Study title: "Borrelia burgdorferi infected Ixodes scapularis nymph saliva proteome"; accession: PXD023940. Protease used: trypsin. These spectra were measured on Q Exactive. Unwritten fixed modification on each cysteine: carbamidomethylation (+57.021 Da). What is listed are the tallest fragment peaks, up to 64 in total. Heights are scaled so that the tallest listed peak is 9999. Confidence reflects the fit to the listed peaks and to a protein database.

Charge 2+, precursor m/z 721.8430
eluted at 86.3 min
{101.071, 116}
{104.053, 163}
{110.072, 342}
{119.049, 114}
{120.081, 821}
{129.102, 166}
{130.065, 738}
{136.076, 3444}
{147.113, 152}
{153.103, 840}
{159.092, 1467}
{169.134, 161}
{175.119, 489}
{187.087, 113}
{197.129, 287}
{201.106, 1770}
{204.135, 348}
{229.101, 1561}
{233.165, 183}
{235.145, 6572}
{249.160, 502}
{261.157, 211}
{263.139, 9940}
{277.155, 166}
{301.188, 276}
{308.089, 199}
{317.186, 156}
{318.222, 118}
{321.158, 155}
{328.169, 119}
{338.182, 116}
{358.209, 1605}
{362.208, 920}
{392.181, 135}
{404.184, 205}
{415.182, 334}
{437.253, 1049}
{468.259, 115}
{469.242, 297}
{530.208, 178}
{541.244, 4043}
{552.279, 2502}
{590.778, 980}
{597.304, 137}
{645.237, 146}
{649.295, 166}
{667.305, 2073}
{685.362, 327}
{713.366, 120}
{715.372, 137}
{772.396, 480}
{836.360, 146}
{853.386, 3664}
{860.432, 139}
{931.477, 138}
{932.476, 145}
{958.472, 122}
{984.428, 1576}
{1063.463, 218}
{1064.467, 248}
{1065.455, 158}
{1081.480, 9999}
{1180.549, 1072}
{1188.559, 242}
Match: YVVPMWN[+0.9840]DVYR, confident
Modifications: deamidation on N7
Theoretical neutral mass: 1441.6700 Da
Mass error: +1.0 ppm
Cleavages seen: 9 of 10
Precursor neutral mass: 1441.671 Da
Order not shown by the fragments: Y1-V2
Ion assignments:
imm M: 104.05
imm Y: 136.08
imm W: 159.09
VP-28 internal: 169.13
y1: 175.12
VP internal: 197.13
PM-28 internal: 201.11
PM internal: 229.10
a2: 235.15
b2: 263.14
y2-17: 321.16
VPM internal: 328.17
y2: 338.18
b3: 362.21
PMW internal: 415.18
y3: 437.25
PMWN[+0.9840] internal: 530.21
y8^2+: 541.24
y4: 552.28
y9^2+: 590.78
PMWN[+0.9840]D internal: 645.24
y5-18: 649.30
y5: 667.31
y6-17: 836.36
y6: 853.39
y7: 984.43
y8-18: 1063.46
y8-18 isotope: 1064.47
y8: 1081.48
y9: 1180.55